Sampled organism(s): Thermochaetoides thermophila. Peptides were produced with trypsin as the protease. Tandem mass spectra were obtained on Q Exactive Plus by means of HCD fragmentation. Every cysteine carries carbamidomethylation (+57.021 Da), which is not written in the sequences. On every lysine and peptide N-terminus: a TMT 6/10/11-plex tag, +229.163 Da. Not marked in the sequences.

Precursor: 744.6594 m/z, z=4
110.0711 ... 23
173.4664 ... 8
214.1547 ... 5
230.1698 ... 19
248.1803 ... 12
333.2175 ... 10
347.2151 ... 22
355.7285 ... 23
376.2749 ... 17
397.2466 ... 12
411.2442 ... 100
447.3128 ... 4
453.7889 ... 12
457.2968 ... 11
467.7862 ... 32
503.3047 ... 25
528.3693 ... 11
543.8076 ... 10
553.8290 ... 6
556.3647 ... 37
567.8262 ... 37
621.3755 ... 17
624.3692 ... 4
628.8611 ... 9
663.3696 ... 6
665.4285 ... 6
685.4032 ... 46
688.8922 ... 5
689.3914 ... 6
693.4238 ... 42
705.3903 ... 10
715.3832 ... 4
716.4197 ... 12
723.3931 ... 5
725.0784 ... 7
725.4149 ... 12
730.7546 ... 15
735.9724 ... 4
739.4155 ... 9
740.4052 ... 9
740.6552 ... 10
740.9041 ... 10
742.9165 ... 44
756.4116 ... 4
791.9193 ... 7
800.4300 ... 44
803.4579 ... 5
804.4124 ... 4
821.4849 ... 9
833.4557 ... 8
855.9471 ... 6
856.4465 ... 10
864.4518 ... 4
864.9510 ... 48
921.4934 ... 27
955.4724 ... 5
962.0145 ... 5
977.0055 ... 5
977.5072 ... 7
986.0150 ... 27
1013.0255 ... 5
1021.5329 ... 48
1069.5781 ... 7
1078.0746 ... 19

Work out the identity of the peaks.
376.2749 = y1 +K; 447.3128 = y2 +A; 621.3755 = y4 +SS; 833.4557 = y6 +PD; 543.8076 = y8^2 +PR; 628.8611 = y10^2 +GL; 685.4032 = y11^2 +I; 742.9165 = y12^2 +D; 800.4300 = y13^2 +N[+0.9840]; 864.9510 = y14^2 +E; 921.4934 = y15^2 +L; 986.0150 = y16^2 +E; 1021.5329 = y17^2 +A; 1078.0746 = y18^2 +I; 457.2968 = b2 +LN; 556.3647 = b3 +V; 693.4238 = b4 +H; 347.2151 = b4^2; 821.4849 = b5 +Q; 411.2442 = b5^2; 467.7862 = b6^2 +I; 503.3047 = b7^2 +A; 567.8262 = b8^2 +E; 624.3692 = b9^2 +L; 688.8922 = b10^2 +E; 1069.5781 = y8-NH3; 791.9193 = y13-NH3^2; 855.9471 = y14-H2O^2; 977.0055 = y16-H2O^2; 977.5072 = y16-NH3^2; 1013.0255 = y17-NH3^2; 528.3693 = a3; 665.4285 = a4; 740.4052 = precursor-NH3^4; 110.0711 = imm H; 230.1698 = tag ion; 689.3914 = b10^2 M+1; 740.6552 = precursor-NH3^4 M+1; 740.9041 = precursor-NH3^4 M+2; 856.4465 = y14-H2O^2 M+1

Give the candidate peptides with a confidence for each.
LNVHQIAELEN[+0.9840]DIGLPRPDSSAK
Confidence: 0.99
Other candidates: n/a

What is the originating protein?
Alanine--tRNA ligase (ALA1, G0SF58, Chaetomium thermophilum), residues 615 to 637.

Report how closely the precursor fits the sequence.
Against the calculated m/z of 744.6605, the error is -1.5 ppm.

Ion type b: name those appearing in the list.
b2, b3, b4, b5, b6, b7, b8, b9 and b10.